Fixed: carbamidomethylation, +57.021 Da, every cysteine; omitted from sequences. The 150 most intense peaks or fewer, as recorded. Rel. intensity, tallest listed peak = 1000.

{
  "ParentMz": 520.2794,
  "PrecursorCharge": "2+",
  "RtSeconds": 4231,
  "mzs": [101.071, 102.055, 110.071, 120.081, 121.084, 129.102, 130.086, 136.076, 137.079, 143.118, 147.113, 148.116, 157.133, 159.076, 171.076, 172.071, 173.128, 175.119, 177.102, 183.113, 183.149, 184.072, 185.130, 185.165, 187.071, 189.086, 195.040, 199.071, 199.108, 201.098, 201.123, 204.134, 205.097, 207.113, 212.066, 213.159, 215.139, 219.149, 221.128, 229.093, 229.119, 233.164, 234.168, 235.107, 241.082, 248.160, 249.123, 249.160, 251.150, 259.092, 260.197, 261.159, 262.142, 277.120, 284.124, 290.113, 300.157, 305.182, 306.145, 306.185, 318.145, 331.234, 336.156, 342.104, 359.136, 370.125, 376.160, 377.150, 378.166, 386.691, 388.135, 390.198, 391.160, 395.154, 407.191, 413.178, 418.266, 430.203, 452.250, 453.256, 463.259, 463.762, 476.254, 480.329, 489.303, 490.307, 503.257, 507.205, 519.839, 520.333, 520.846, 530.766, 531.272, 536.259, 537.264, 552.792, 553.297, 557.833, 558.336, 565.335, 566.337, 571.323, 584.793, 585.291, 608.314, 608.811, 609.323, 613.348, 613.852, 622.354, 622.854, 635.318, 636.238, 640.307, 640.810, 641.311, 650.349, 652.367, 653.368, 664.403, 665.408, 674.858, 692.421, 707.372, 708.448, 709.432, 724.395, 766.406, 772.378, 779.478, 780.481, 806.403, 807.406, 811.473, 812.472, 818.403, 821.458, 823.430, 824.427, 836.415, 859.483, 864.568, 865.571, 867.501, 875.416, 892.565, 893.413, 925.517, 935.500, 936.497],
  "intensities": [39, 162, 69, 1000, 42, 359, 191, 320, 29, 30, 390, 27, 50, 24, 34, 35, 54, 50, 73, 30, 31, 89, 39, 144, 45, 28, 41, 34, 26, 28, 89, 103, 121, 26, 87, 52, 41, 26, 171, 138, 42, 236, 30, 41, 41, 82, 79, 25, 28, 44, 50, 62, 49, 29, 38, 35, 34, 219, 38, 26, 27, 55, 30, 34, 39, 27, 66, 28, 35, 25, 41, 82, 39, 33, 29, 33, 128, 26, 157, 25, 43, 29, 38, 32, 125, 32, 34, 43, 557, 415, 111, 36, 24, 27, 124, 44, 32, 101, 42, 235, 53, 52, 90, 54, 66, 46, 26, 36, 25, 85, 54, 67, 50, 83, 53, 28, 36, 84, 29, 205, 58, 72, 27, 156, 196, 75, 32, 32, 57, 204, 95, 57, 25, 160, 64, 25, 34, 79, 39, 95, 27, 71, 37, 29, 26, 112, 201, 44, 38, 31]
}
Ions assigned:
m/z 147.113: y1 +K
m/z 248.160: y2 +T
m/z 305.182: y3 +G
m/z 452.250: y4 +F
m/z 565.335: y5 +I
m/z 664.403: y6 +V
m/z 811.473: y7 +F
m/z 925.517: y8 +N
m/z 463.259: y8 2+
m/z 229.093: b2 +NN
m/z 376.160: b3 +F
m/z 129.102: y1-H2O
m/z 130.086: y1-NH3
m/z 212.066: b2-NH3
m/z 359.136: b3-NH3
m/z 201.098: a2
m/z 306.145: internal FGT
m/z 120.081: imm. F
m/z 121.084: imm. F isotope
m/z 148.116: y1 isotope
m/z 306.185: y3 isotope
m/z 453.256: y4 isotope
m/z 463.762: y8 2+ isotope
m/z 566.337: y5 isotope
m/z 665.408: y6 isotope
m/z 812.472: y7 isotope
Candidate: NNFVIFGTK (0.90)
PTMs: none; Molecular formula: C49H74N12O13; Precursor mass error: -5.4 ppm; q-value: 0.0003; Measured neutral mass: 1038.544 Da; Residues the ladder does not order: none
Another precursor seems to contribute: TFEEEVGNYALTGK (3+, m/z 519.92): y2 204.134, b2 249.123, b3 378.166, y4 418.266, y5 489.303, b4 507.205, y6 652.367, y7 766.406, y8 823.430

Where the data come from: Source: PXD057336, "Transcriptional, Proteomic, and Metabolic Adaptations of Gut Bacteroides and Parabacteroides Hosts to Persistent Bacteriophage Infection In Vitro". Pellets and lyophilized supernatants were lysed in SDS/TEAB, reduced with DTT, alkylated with IAA and trypsin-digested on S-Trap columns. 1D nanoLC-MS/MS ran on a 75 cm C18 column with a 140 min gradient on an Orbitrap Exploris 480, top-15 DDA. The proteins underwent trypsin digestion. Fragmentation: HCD; instrument: Orbitrap Exploris 480.